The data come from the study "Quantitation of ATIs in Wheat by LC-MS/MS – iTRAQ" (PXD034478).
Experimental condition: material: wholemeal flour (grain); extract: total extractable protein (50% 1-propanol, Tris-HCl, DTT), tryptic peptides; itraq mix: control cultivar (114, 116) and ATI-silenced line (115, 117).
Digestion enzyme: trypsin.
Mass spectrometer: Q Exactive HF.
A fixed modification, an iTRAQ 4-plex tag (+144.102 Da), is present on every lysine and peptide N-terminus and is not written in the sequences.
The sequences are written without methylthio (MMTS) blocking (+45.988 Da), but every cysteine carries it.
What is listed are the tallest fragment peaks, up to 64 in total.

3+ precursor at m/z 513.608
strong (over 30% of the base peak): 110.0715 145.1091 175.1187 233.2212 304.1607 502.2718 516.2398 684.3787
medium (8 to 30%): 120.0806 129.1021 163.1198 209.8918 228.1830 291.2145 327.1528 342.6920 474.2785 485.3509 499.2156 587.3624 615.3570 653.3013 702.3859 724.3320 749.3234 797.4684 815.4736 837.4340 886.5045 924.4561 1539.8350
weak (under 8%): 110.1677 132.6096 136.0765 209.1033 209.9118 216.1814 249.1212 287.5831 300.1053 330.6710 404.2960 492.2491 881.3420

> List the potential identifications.
VSGNISLAHPDER, probability 99%

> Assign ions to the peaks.
304.1607 = y2, 110.0715 = immonium H, 516.2398 = y4, 502.2718 = b4, 684.3787 = b6-H2O, 145.1091 = tag ion, 175.1187 = y1, 615.3570 = b5, 724.3320 = y6, 653.3013 = y5, 702.3859 = b6, 886.5045 = b8, 797.4684 = b7-H2O, 815.4736 = b7, 924.4561 = y8, 327.1528 = y5++, 587.3624 = a5, 499.2156 = y4-NH3, 474.2785 = a4, 209.1033 = int(AH), 216.1814 = a1

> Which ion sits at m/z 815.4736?
You are looking at b7 at m/z 815.4736, which corresponds to the first 7 residues (VSGNISL), charge 1+.

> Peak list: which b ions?
b4, b5, b6, b7 and b8.

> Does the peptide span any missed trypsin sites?
No, none.